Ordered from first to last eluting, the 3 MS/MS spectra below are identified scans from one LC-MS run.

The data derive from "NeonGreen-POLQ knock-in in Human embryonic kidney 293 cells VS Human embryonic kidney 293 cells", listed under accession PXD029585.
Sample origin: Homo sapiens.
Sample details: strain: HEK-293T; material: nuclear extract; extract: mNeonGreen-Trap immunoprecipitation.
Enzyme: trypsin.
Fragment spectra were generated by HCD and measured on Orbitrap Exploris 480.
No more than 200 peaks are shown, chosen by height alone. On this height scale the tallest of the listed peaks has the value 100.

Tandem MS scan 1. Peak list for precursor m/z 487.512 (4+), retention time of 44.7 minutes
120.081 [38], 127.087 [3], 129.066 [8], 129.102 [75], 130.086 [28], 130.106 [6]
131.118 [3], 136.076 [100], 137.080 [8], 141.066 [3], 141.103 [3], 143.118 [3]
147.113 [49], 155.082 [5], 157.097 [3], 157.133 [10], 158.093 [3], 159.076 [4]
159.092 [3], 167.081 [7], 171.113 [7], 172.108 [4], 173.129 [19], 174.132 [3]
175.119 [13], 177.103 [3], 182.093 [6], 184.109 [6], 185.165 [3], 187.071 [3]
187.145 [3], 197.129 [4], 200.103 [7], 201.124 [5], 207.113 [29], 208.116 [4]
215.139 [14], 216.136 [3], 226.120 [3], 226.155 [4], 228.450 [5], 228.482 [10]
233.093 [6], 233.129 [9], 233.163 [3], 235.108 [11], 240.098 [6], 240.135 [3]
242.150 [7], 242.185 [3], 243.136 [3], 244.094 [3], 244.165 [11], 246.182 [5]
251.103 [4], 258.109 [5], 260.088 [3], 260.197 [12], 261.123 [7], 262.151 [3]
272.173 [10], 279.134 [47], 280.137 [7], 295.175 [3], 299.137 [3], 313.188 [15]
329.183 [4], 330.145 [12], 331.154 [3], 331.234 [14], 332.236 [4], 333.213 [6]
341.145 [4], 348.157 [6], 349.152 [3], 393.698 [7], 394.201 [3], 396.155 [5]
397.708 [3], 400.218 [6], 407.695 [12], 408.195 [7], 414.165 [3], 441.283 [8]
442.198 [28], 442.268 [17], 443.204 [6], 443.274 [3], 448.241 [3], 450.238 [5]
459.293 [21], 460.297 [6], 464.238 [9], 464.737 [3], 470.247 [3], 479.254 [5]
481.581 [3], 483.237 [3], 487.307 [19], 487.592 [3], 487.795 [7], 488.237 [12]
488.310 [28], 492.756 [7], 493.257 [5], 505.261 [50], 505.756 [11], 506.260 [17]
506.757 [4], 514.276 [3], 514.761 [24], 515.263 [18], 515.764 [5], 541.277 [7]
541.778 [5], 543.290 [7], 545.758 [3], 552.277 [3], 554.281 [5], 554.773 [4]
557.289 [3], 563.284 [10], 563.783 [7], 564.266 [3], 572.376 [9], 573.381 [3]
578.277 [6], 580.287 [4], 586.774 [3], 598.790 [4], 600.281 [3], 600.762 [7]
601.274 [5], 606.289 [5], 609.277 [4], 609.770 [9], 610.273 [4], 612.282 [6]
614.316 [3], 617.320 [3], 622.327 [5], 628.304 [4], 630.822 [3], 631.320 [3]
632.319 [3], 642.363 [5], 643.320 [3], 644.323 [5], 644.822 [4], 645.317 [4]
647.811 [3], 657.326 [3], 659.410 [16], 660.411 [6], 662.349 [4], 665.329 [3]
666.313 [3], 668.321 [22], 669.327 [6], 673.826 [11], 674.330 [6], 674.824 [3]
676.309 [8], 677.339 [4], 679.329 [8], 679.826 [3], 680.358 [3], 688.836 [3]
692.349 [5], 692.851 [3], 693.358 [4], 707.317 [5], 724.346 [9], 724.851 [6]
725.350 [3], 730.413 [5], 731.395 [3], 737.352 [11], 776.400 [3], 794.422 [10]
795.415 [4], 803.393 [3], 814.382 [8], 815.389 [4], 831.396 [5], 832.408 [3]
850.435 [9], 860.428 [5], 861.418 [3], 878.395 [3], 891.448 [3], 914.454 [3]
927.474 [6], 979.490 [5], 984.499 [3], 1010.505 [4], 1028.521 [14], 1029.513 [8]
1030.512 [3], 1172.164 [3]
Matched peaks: y1 = 147.113, y2 = 260.197, y3 = 331.234, y4 = 459.293, y5 = 572.376, y6 = 659.410, b2 = 235.108, b3 = 349.152, b5 = 606.289, b7 = 814.382, b7++ = 407.695, b8 = 927.474, b8++ = 464.238, b9 = 1028.521, b9++ = 514.761, b10++ = 563.284, y1-H2O = 129.102, y1-NH3 = 130.086, y2-H2O = 242.185, y4-H2O = 441.283, y4-NH3 = 442.268, b9-H2O = 1010.505, b9-H2O++ = 505.756, b10-H2O++ = 554.281, b10-NH3++ = 554.773, b12-H2O++ = 679.329, a2 = 207.113, int LQA = 313.188, int KEA = 329.183, int PYS-H2O = 330.145, int PYS = 348.157, int SLQA = 400.218, immonium Y = 136.076, y1-H2O 13C = 130.106, immonium Y 13C = 137.080, a2 13C = 208.116, y3 13C = 332.236, b7++ 13C = 408.195, y4-NH3 13C = 443.274, y4 13C = 460.297, b8++ 13C = 464.737, b9++ 13C = 515.263, b9++ 13C2 = 515.764, b10++ 13C = 563.783, y5 13C = 573.381, y6 13C = 660.411, b12-H2O++ 13C = 679.826, b7 13C = 815.389
Suggested sequence: AYNKEAHLTPYSLQAIK (prob. 99%)
PTMs: none | Molecular formula: C89H139N23O26 | Bond coverage: 13 of 16 | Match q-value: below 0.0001 | Order not shown by the fragments: A1-Y2, K4-E5, A6-H7

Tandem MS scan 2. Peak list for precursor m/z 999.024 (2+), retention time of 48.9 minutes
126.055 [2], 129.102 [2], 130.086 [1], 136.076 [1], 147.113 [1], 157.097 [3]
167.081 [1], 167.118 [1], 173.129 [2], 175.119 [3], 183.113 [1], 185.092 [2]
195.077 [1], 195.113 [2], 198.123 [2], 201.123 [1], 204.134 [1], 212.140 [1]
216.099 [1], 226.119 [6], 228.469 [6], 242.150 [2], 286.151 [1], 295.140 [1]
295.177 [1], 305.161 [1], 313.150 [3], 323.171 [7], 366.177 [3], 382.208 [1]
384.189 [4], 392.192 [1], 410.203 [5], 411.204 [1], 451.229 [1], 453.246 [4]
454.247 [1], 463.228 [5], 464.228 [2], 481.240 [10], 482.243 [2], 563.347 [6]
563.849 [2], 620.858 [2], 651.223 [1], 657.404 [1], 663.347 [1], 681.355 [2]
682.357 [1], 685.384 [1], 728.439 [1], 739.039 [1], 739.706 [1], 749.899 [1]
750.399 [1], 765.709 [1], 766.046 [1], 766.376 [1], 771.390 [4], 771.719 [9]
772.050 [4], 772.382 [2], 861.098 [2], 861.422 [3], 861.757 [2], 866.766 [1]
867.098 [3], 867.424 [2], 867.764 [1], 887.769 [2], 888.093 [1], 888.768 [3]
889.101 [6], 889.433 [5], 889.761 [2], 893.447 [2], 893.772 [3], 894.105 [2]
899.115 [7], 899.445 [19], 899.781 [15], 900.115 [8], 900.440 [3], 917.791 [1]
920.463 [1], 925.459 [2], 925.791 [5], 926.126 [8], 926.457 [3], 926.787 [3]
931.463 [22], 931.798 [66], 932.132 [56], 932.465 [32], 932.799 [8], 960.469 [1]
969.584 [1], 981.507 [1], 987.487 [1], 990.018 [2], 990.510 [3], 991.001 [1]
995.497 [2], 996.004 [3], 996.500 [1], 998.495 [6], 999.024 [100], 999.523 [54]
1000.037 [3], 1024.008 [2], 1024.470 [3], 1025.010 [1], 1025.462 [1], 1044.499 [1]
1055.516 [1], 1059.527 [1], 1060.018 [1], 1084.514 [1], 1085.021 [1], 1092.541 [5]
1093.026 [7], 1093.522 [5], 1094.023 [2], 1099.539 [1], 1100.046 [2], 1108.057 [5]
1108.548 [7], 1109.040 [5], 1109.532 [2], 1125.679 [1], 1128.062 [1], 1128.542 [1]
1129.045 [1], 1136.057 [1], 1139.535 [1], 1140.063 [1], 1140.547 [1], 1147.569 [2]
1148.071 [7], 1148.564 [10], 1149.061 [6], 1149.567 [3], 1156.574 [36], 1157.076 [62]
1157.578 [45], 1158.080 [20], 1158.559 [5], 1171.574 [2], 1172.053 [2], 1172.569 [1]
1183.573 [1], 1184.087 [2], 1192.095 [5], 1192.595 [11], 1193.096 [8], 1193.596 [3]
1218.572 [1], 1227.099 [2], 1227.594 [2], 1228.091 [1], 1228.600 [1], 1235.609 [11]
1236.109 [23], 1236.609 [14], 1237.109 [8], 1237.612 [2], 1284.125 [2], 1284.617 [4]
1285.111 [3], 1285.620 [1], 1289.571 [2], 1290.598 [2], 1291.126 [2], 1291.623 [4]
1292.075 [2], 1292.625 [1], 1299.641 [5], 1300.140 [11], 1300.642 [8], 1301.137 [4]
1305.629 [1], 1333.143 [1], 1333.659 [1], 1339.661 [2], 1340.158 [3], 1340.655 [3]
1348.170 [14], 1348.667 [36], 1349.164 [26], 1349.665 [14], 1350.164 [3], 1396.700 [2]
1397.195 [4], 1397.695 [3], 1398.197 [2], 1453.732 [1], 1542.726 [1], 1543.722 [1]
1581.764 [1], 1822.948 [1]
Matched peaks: y1 = 175.119, y5 = 657.404, y6 = 728.439, y8 = 969.584, y9 = 1125.679, y9++ = 563.347, y10++ = 620.858, y11++ = 685.384, y12++ = 749.899, b2 = 242.150, b12 = 1453.732, y2-NH3 = 286.151, b4-H2O = 481.240, parent-H2O++ = 990.018, parent-NH3++ = 990.510, parent++ = 999.024, b4-H2O 13C = 482.243, y9++ 13C = 563.849, y12++ 13C = 750.399, parent++ 13C = 999.523
Suggested sequence: LQQEEEDRQLALQLQR (prob. 90%)
PTMs: none | Molecular formula: C83H141N27O30 | Bond coverage: 10 of 15 | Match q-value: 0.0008 | Order not shown by the fragments: L1-Q2, Q3-E4, Q9-L10, Q13-Q15

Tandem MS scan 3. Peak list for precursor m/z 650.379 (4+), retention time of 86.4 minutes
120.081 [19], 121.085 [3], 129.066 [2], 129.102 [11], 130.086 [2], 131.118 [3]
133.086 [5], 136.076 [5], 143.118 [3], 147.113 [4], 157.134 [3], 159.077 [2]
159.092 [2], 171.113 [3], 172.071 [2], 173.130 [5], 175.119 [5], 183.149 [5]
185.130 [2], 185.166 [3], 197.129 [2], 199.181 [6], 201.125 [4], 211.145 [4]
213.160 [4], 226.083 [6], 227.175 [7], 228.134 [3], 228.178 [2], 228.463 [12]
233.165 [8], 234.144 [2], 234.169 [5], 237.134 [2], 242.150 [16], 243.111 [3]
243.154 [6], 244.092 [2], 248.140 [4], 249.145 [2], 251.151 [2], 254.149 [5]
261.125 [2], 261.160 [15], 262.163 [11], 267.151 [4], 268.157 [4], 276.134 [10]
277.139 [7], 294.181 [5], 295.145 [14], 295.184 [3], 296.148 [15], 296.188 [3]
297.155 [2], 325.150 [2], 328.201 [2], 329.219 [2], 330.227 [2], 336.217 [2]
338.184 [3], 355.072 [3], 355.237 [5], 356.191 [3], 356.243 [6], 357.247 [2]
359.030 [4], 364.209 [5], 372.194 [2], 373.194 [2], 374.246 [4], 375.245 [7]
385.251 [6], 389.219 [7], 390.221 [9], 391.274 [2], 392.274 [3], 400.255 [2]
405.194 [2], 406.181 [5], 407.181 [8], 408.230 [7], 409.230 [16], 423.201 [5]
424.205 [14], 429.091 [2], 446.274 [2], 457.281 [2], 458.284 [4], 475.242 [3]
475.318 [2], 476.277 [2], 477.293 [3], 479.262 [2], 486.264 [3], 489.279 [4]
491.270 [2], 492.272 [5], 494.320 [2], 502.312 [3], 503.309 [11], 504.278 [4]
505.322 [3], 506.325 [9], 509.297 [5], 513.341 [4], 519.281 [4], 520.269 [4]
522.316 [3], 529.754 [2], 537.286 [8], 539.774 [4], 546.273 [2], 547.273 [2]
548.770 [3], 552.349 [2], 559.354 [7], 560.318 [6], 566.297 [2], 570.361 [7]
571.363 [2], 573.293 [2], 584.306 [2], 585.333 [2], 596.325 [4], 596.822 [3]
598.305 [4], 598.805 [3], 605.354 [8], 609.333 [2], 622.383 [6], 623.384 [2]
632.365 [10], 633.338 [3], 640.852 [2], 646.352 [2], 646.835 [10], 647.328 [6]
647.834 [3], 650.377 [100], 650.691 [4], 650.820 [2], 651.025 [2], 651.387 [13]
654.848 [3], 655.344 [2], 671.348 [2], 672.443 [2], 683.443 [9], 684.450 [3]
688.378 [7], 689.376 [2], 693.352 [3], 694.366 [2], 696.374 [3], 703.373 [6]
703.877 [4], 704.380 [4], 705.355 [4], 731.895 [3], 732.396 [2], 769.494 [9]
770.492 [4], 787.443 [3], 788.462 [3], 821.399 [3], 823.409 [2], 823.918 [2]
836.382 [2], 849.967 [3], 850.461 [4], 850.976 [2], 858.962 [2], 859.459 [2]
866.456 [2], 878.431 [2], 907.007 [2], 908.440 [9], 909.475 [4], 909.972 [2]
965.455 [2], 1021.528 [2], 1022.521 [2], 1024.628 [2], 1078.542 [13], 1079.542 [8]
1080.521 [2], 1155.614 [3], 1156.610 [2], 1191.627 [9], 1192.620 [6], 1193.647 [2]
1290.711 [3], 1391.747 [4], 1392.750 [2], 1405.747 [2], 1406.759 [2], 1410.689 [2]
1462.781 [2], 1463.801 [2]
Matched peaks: y1 = 175.119, y4 = 446.274, y5 = 559.354, y6 = 672.443, y7 = 769.494, y7++ = 385.251, b6 = 671.348, b10 = 1155.614, b11++ = 646.835, b12 = 1405.747, b12++ = 703.373, b15++ = 858.962, b12-H2O++ = 694.366, b15-H2O++ = 849.967, b15-NH3++ = 850.461, b16-NH3++ = 907.007, parent++++ = 650.377, b12++ 13C = 703.877, b12++ 13C2 = 704.380, y7 13C = 770.492, b15++ 13C = 859.459, b10 13C = 1156.610, b12 13C = 1406.759
Suggested sequence: RITENGLEIEHIPITLPIIASLR (prob. 90%)
PTMs: none | Molecular formula: C117H200N32O34 | Bond coverage: 10 of 22 | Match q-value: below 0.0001 | Order not shown by the fragments: R1-G6, L7-E10, P13-T15, A20-L22